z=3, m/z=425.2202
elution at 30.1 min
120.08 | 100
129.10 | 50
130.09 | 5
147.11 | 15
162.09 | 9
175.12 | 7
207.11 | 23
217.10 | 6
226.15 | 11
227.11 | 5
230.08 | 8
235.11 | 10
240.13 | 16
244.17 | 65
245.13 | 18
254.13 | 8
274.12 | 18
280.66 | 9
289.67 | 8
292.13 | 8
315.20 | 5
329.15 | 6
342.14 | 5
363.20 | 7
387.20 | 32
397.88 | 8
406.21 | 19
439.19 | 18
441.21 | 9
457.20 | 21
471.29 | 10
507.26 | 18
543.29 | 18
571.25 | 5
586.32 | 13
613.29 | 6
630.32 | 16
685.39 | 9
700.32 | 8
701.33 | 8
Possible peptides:
* EKPSM[+15.9949]VDNLPK 0.99
Chemical formula: C54H92N14O19S | Monoisotopic mass: 1272.6384 Da | Bond coverage: 5 of 10 | Source protein: FACT complex subunit spt16 (dre4, Q8IRG6) | Residues: 337-347 | Residues whose order the peaks leave open: E1-M5, N8-L9
Ions assigned: 129.10 (y(1)-18); 130.09 (y(1)-17); 147.11 (y(1)); 226.15 (y(2)-18); 240.13 (b(2)-18); 244.17 (y(2)); 329.15 (internal VDN); 471.29 (y(4)); 571.25 (b(5)-18); 586.32 (y(5)); 685.39 (y(6))

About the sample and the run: Sample origin: Drosophila melanogaster. Peptides were generated by digestion with trypsin. Spectra were recorded on Q Exactive using HCD fragmentation.